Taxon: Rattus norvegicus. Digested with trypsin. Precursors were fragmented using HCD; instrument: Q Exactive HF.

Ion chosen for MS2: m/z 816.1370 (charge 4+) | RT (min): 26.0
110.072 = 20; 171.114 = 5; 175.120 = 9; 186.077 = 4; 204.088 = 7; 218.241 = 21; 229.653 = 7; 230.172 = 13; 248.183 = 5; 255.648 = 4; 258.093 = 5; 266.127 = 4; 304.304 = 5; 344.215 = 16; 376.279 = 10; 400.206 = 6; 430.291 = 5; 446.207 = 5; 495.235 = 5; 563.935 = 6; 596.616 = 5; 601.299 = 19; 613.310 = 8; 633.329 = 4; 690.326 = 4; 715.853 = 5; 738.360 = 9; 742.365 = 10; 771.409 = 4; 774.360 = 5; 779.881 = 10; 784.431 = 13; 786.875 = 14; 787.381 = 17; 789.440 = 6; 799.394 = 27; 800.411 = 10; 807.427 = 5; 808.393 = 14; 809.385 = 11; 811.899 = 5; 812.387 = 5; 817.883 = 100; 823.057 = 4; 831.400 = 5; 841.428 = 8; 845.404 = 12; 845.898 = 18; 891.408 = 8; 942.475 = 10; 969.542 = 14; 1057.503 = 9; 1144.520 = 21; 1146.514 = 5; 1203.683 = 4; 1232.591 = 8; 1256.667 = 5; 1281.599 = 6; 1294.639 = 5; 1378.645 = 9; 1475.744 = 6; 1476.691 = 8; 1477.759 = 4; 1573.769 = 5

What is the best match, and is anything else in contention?
(tmt)-NPC(cam)PTPPYHHQMPPPHSDTVEFYQR (0.99)

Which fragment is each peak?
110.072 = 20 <imm H>; 171.114 = 5 <?>; 175.120 = 9 <y1>; 186.077 = 4 <?>; 204.088 = 7 <?>; 218.241 = 21 <?>; 229.653 = 7 <?>; 230.172 = 13 <whole tag>; 248.183 = 5 <?>; 255.648 = 4 <?>; 258.093 = 5 <?>; 266.127 = 4 <?>; 304.304 = 5 <?>; 344.215 = 16 <b1>; 376.279 = 10 <?>; 400.206 = 6 <?>; 430.291 = 5 <?>; 446.207 = 5 <?>; 495.235 = 5 <int. PPYH>; 563.935 = 6 <b12³⁺>; 596.616 = 5 <?>; 601.299 = 19 <b3>; 613.310 = 8 <y4>; 633.329 = 4 <?>; 690.326 = 4 <?>; 715.853 = 5 <b10²⁺>; 738.360 = 9 <y12²⁺>; 742.365 = 10 <y5>; 771.409 = 4 <a5>; 774.360 = 5 <?>; 779.881 = 10 <b11²⁺>; 784.431 = 13 <?>; 786.875 = 14 <y13²⁺>; 787.381 = 17 <y13²⁺ 13C>; 789.440 = 6 <?>; 799.394 = 27 <b5>; 800.411 = 10 <?>; 807.427 = 5 <?>; 808.393 = 14 <?>; 809.385 = 11 <?>; 811.899 = 5 <prec-NH3⁴⁺>; 812.387 = 5 <?>; 817.883 = 100 <?>; 823.057 = 4 <?>; 831.400 = 5 <?>; 841.428 = 8 <y6>; 845.404 = 12 <b12²⁺>; 845.898 = 18 <b12²⁺ 13C>; 891.408 = 8 <?>; 942.475 = 10 <y7>; 969.542 = 14 <?>; 1057.503 = 9 <y8>; 1144.520 = 21 <y9>; 1146.514 = 5 <?>; 1203.683 = 4 <?>; 1232.591 = 8 <?>; 1256.667 = 5 <?>; 1281.599 = 6 <y10>; 1294.639 = 5 <?>; 1378.645 = 9 <y11>; 1475.744 = 6 <?>; 1476.691 = 8 <?>; 1477.759 = 4 <?>; 1573.769 = 5 <?>

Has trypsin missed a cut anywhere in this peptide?
The peptide contains none.

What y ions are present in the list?
y1, y4, y5, y6, y7, y8, y9, y10, y11, y12 and y13.